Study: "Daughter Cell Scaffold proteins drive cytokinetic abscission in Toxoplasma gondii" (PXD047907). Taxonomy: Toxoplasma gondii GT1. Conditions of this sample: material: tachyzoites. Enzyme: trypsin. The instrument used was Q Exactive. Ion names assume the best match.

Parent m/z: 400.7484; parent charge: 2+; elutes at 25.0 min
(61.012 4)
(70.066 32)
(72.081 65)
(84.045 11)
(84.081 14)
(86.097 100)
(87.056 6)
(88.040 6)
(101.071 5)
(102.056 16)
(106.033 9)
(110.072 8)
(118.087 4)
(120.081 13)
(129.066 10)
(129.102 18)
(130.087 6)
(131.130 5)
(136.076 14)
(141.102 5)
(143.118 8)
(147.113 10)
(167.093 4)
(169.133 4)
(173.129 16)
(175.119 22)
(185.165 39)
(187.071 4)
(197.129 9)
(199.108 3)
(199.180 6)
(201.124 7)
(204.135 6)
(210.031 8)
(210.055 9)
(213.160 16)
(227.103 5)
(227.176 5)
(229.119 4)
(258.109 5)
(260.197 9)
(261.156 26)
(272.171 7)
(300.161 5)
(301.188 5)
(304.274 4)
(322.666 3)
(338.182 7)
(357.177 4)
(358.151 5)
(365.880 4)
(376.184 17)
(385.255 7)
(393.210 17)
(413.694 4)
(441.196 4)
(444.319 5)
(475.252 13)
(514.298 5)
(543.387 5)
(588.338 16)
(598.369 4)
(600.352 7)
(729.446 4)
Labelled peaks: 147.113 (y1); 260.197 (y2); 444.319 (y4); 543.387 (y5); 729.446 (y7); 129.066 (b2); 258.109 (b3); 357.177 (b4); 129.102 (y1-H2O); 130.087 (y1-NH3); 101.071 (a2); 72.081 (imm. V); 84.045 (imm. E-H2O); 84.081 (imm. K-NH3); 86.097 (imm. L/I); 102.056 (imm. E)
Proposed peptide: AGEVAILK (prob. 99%)
Modifications: none; Theoretical neutral mass: 799.4804 Da; Precursor mass error: +2.4 ppm; Matched intensity: 39%; Source protein: cGMP-dependent protein kinase (PKG, Q8MMZ7); Residues: 603-610; Protein's organism: Toxoplasma gondii; Measured neutral mass: 799.482 Da